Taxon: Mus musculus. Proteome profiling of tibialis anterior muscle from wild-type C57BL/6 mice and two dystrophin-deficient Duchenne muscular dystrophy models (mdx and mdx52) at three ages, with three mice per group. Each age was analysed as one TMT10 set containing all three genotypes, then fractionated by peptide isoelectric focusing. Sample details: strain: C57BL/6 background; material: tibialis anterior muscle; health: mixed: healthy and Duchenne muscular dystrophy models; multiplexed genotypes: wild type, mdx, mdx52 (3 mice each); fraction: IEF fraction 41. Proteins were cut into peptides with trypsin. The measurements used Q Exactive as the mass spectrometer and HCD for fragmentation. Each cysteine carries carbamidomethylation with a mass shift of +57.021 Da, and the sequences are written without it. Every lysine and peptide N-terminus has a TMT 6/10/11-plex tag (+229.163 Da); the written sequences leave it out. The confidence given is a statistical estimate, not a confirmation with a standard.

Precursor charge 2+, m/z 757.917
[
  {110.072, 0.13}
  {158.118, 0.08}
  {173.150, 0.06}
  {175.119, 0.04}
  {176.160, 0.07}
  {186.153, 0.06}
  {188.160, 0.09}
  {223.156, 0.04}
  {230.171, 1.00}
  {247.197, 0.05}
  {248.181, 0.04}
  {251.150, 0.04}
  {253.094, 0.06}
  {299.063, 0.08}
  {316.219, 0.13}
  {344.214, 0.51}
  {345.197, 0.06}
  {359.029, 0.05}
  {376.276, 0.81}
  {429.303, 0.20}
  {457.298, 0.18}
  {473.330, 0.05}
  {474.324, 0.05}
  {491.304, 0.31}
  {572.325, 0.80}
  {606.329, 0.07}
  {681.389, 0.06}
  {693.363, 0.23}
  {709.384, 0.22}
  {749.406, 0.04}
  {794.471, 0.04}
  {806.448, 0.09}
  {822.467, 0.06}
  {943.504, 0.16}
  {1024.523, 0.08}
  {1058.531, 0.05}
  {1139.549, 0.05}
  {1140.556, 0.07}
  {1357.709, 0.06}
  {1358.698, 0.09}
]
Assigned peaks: whole tag = 230.171 | y(1)+ = 376.276 | b(3)+ = 572.325 | b(1)+ = 344.214 | y(2)+ = 491.304 | y(4)+ = 693.363 | b(4)+ = 709.384 | a(2)+ = 429.303 | b(2)+ = 457.298 | y(6)+ = 943.504 | a(1)+ = 316.219 | imm H = 110.072 | y(5)+ = 806.448 | b(7)+ = 1024.523 | b(8)+ 13C = 1140.556 | y(3)+ = 606.329 | b(5)+ = 822.467 | a(4)+ = 681.389 | DH internal = 253.094 | b(8)+ = 1139.549 | y(7)+ = 1058.531 | HL internal = 251.150 | parent-NH3++ = 749.406 | HL-CO internal = 223.156 | a(5)+ = 794.471
Suggested sequence: NIDHLSDDK, 0.99
Modifications: only the fixed ones
Theoretical neutral mass: 1513.8142 Da
Source protein: Troponin T, fast skeletal muscle (Tnnt3, Q9QZ47)
Residues: 201-209
Organism: Mus musculus
Measured neutral mass: 1513.819 Da